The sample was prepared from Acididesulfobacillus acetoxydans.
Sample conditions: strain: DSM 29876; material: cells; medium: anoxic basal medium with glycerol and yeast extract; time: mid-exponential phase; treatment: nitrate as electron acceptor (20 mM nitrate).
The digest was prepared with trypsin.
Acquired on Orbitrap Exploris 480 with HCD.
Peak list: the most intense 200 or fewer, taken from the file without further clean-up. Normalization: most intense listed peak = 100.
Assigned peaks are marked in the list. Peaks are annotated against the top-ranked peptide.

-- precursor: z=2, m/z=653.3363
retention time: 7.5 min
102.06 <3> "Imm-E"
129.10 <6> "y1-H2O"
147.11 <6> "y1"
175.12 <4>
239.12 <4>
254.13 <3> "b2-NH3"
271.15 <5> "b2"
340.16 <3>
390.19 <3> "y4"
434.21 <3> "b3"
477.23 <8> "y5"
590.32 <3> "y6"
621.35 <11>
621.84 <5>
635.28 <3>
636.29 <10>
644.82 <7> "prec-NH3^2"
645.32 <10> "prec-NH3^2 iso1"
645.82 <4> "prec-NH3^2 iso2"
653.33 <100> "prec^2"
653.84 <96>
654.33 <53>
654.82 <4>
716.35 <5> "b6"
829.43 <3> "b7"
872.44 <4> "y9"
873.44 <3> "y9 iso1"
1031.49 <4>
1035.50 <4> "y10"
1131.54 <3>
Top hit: NRYPGQISGGEK [99%]
PTMs: none; Calculated mass: 1304.6473 Da; Precursor mass error: +8.2 ppm; Share of listed intensity explained: 47%; Backbone bonds with an ion: 6 of 11; Source protein: ABC transporter (DEACI_0082, A0A8S0X2S3); Location: 127-138; Order taken from the database: N1-R2, P4-Q6, G9-E11